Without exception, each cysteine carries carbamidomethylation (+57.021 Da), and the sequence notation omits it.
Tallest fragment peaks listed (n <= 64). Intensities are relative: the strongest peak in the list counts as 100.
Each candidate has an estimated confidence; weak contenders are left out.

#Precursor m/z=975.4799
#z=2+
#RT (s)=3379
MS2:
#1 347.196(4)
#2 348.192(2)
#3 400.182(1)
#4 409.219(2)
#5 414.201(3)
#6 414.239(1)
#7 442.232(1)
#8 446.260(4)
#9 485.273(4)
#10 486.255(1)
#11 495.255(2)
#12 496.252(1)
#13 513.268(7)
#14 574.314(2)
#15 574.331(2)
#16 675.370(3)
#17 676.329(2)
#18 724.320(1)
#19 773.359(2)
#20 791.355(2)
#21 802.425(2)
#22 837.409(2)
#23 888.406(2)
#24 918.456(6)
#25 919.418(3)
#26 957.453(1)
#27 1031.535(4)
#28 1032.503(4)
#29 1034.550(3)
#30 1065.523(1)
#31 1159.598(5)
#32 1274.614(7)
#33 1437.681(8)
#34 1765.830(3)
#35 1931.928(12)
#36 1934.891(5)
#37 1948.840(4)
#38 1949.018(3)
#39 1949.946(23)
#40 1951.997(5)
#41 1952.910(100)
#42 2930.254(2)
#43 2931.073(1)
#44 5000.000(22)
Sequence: ALNDVYDQIDQTQVEAK (99%)
Precursor error: +3.8 ppm
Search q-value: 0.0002
Measured neutral mass: 1948.945 Da
Peak assignments:
347.196,y3
446.260,y4
574.314,y5
675.370,y6
918.456,y8
1031.535,y9
1159.598,y10
1274.614,y11
1437.681,y12
1765.830,y15
414.201,b4
513.268,b5
676.329,b6
791.355,b7
919.418,b8
1032.503,b9
495.255,b5-H2O
773.359,b7-H2O
485.273,a5
1949.946,precursor
442.232,internal LNDV

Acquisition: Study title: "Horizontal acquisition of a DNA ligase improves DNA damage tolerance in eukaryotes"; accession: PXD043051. Sample source (organism): Adineta vaga. The sample: material: whole animal soluble protein extract. Protease for the digest: trypsin. The instrument in this experiment was timsTOF Pro.